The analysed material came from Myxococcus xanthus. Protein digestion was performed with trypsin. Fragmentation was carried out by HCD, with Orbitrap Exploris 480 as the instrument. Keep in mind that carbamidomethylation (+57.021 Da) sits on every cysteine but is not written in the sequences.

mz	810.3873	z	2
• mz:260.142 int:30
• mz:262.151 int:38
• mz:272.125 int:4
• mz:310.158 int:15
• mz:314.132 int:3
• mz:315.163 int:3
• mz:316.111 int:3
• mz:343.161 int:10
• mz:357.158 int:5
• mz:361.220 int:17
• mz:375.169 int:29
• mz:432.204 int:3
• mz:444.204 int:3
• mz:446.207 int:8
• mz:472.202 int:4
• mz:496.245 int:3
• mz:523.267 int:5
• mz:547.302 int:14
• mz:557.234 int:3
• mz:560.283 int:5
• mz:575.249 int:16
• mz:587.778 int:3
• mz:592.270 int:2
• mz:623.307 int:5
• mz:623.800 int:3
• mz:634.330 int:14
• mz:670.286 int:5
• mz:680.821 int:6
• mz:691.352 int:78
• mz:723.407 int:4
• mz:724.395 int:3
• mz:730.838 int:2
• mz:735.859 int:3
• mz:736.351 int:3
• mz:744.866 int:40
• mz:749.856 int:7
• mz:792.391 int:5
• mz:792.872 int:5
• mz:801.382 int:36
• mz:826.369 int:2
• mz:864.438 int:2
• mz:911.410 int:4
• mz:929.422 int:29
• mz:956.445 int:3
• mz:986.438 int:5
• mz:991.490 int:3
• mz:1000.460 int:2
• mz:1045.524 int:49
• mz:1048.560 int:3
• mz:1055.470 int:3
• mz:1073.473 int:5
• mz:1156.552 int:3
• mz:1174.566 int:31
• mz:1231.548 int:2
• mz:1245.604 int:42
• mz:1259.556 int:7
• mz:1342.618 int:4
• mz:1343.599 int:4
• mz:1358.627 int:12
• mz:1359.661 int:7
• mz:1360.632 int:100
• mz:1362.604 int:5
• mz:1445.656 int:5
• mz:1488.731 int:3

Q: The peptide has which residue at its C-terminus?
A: It is arginine (R).

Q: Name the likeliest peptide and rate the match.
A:
1. MKDAEK[Biotin]GSWVSR, 90%

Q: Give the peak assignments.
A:
- b2+, 260.142
- y2+, 262.151
- DAE internal, 316.111
- b3-H2O+, 357.158
- y3+, 361.220
- b3+, 375.169
- b4+, 446.207
- y7++, 523.267
- y4+, 547.302
- b5-H2O+, 557.234
- b5+, 575.249
- y9++, 623.307
- y5+, 634.330
- DAEK[Biotin] internal, 670.286
- y10++, 680.821
- y6+, 691.352
- y11-H2O++, 735.859
- y11-NH3++, 736.351
- y11++, 744.866
- precursor-H2O++, 801.382
- b6-H2O+, 911.410
- b6+, 929.422
- b7+, 986.438
- y7+, 1045.524
- b8-H2O+, 1055.470
- b8+, 1073.473
- y8-H2O+, 1156.552
- y8+, 1174.566
- y9+, 1245.604
- b9+, 1259.556
- y10-H2O+, 1342.618
- y10-NH3+, 1343.599
- b10+, 1358.627
- y10+, 1360.632
- b11+, 1445.656
- y11+, 1488.731

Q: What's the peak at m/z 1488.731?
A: The annotation at m/z 1488.731 is y11+, which stands for the last 11 residues (KDAEKGSWVSR), charge 1+.

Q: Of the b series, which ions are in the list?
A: b2, b3, b4, b5, b6, b7, b8, b9, b10 and b11.

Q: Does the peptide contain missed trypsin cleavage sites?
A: Missed sites: 1, after K2.